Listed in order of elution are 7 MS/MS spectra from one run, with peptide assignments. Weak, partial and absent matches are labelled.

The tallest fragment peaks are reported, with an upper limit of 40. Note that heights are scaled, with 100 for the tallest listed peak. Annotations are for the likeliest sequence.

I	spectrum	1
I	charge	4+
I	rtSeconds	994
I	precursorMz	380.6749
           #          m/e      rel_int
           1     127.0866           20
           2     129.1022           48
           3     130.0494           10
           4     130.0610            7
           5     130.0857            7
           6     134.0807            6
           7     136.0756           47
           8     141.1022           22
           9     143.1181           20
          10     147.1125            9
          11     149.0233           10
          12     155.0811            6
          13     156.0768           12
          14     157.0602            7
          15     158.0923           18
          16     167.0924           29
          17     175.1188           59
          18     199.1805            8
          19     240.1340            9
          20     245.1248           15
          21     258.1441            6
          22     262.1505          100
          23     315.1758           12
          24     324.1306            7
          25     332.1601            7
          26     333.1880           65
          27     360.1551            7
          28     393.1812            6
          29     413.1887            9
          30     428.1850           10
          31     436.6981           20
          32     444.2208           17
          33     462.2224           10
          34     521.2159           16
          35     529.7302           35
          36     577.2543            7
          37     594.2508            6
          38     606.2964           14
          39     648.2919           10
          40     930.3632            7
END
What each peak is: y2 (262.15), y3 (333.19), y1 (175.12), immonium Y (136.08), b8^2 (529.73), b6^2 (436.70), y1-17 (158.09), y4-18 (444.22), b8-17^2 (521.22), y2-17 (245.12), y3-18 (315.18), b6-17^2 (428.19), y6 (648.29), b2-18 (240.13), internal E(cam)H (324.13), y5 (577.25), b9^2 (594.25), b2 (258.14), y7^2 (393.18)
Peptide call: KEQYE(cam)HADEASR
Probability: 40%
Close rivals: KEQYEH(cam)ADEASR [25%]; another sequence or form [35%]
Same sequence; the site is what is uncertain.

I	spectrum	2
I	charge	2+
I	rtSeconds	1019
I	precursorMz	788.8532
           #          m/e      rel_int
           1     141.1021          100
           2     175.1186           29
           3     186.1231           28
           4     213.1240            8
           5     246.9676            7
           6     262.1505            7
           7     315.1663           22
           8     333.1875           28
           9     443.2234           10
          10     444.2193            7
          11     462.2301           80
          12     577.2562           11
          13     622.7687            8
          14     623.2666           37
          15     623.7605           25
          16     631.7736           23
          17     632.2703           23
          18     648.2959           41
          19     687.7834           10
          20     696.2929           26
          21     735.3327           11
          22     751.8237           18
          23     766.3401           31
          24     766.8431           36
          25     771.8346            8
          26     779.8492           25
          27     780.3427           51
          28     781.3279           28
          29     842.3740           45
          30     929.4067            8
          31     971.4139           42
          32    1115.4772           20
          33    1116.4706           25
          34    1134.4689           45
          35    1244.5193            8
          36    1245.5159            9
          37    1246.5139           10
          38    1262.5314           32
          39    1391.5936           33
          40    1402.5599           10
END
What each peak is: y4 (462.23), precursor-17^2 (780.34), y6 (648.30), y1 (175.12), y3 (333.19), precursor-18^2 (779.85), b8 (1115.48), y5 (577.26), b11 (1402.56), b9 M+2 (1246.51), b9 M+1 (1245.52), b6 (929.41), b9 (1244.52), b9^2 (622.77), y4-18 (444.22), y2 (262.15)
Peptide call: K(glut)EQYEHADEASR
Probability: 80%
Close rivals: another sequence or form [20%]

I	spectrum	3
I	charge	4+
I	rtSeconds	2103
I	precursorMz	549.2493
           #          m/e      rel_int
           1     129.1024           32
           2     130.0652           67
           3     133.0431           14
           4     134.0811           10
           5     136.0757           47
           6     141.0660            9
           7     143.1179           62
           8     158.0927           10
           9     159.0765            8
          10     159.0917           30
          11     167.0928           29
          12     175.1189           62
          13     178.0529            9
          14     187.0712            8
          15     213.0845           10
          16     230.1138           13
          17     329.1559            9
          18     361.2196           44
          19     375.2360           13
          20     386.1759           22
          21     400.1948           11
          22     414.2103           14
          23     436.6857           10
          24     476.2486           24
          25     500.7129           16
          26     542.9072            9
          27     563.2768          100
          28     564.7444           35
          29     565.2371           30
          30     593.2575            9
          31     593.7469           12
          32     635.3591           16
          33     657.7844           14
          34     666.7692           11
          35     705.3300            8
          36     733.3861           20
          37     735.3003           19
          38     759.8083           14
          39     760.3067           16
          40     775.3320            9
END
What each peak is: y5 (563.28), y1 (175.12), immonium Y (136.08), y3 (361.22), b9^2 (564.74), immonium W (159.09), y4 (476.25), b3 (386.18), y7 (733.39), b6 (735.30), b12^2 M+1 (760.31), b8^2 (500.71), b12^2 (759.81), b10^2 (657.78), y4-17^2 (230.11), y1-17 (158.09), b7^2 (436.69), internal AD (187.07), internal AD-28 (159.08)
Peptide call: (cam)-RGDYADHQQWM(ox)GLSDSVR
Probability: 45%
Close rivals: RGDYAD(cam)HQQWM(ox)GLSDSVR [10%]; RGD(cam)YADHQQWM(ox)GLSDSVR [10%]; another sequence or form [35%]
Same sequence; the site is what is uncertain.

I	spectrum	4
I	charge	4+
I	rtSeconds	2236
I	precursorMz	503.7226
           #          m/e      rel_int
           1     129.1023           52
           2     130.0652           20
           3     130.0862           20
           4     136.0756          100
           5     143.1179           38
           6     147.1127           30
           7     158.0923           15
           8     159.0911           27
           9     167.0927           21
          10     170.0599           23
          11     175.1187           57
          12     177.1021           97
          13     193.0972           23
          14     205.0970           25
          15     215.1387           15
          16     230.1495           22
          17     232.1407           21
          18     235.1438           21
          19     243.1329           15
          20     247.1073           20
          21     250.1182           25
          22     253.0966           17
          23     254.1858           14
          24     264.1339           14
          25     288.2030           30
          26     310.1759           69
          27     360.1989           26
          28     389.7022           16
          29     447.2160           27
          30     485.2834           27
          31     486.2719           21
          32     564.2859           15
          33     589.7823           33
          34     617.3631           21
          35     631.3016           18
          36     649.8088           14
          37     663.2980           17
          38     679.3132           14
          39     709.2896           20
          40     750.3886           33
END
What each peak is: immonium Y (136.08), a2 (177.10), y2 (310.18), y1-18 (129.10), y1 (147.11), b2 (205.10), y1-17 (130.09), y11^2 (709.29)
Peptide call: GFQYVLEC(cam)DH(cam)HSGDYK
Probability: 15%
Close rivals: GFQYVLEC(cam)DHH(cam)SGDYK [15%]; another sequence or form [70%]
Same sequence; the site is what is uncertain.

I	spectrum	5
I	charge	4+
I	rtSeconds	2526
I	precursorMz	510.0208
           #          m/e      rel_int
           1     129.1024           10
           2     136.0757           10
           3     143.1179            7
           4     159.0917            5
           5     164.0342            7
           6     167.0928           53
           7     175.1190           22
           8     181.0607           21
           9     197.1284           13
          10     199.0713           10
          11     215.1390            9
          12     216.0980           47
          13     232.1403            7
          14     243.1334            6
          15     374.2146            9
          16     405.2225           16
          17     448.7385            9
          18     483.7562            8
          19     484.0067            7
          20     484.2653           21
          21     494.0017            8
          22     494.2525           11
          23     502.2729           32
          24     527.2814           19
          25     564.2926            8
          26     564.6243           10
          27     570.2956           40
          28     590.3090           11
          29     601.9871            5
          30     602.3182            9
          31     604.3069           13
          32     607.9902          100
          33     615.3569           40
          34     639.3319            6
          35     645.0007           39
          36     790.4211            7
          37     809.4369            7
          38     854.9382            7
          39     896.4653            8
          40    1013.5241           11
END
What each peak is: y15^3 (607.99), b2 (216.10), y5 (615.36), y14^3 (570.30), y4 (502.27), y1 (175.12), y12^3 (484.27), y13^3 (527.28), y6^2 (405.22), b2-17 (199.07), internal LE-28 (215.14), y7^2 (448.74), y3 (374.21), y7 (896.47), y13^2 (790.42), y14^2 (854.94), y6 (809.44), internal LE (243.13)
Peptide call: SQLEEGREVLSH(cam)LQAQR
Probability: 90%
Calculated monoisotopic mass: 2036.0399 Da; Precursor error: +7.0 ppm; Backbone bonds with an ion: 10 of 16

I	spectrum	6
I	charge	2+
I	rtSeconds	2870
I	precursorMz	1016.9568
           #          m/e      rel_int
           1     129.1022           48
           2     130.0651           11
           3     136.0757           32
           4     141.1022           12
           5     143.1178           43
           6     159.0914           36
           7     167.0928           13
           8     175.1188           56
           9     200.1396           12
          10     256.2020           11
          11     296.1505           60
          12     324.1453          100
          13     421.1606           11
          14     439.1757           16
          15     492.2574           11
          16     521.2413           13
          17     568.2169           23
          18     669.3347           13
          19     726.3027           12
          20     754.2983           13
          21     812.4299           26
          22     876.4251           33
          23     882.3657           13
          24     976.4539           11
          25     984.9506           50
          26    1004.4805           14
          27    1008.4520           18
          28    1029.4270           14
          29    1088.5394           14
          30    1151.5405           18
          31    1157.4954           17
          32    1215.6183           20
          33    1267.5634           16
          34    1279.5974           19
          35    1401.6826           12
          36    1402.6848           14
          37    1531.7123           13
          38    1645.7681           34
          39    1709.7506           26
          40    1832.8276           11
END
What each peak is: b2 (324.15), a2 (296.15), y1 (175.12), precursor-64^2 (984.95), immonium W (159.09), y14-64 (1645.77), y7 (876.43), y7-64 (812.43), y14 (1709.75), b4 (568.22), y11-64 (1215.62), y11 (1279.60), precursor-17^2 (1008.45), y9 (1151.54), b9 (1157.50), b3 (439.18), b8 (1029.43), y8 (1004.48), b5 (754.30), b7 (882.37), a5 (726.30), b3-18 (421.16)
Peptide call: HWN(deam)EWGAFQPQ(deam)M(ox)QSLR
Probability: 45%
Close rivals: HWN(deam)EWGAFQPQM(ox)Q(deam)SLR [45%]; HWN(deam)EWGAFQP(ox)Q(deam)MQSLR [5%]
Same sequence; the site is what is uncertain.

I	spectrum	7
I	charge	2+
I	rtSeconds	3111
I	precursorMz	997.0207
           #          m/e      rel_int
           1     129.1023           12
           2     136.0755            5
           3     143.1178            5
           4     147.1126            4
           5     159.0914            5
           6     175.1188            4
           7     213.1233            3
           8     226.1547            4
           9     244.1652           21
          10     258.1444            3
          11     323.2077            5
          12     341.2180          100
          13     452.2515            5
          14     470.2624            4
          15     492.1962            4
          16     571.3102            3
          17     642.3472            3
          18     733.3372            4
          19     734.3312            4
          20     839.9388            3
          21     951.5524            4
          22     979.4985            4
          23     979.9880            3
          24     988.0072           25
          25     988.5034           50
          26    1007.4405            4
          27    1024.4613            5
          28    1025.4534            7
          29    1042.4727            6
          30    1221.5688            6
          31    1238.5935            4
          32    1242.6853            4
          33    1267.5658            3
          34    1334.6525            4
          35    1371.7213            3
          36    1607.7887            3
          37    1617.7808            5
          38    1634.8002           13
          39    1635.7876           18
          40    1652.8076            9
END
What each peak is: y3 (341.22), precursor-17^2 (988.50), precursor-18^2 (988.01), y2 (244.17), b14-17 (1635.79), b14-18 (1634.80), y1-18 (129.10), b14 (1652.81), b8-17 (1025.45), b10-17 (1221.57), b8 (1042.47), immonium W (159.09), b8-18 (1024.46), y3-18 (323.21), y4-18 (452.25), b3-17 (492.20), y9 (951.55), b5-17 (734.33), b11-17 (1334.65), y1 (147.11), y2-18 (226.15), y4 (470.26), b10 (1238.59), b5-18 (733.34), y12 (1242.69), y13 (1371.72), y5 (571.31), y6 (642.35), y15^2 (839.94)
Peptide call: QWH(cam)LEGSFPVLATEPPK
Probability: 70%
Close rivals: another sequence or form [30%]

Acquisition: This sample is of Homo sapiens origin. Conditions of this sample: material: lens fiber cells; extract: urea-insoluble fraction; lens region: inner nucleus. enzyme=trypsin. Instrument and fragmentation method: Q Exactive, HCD.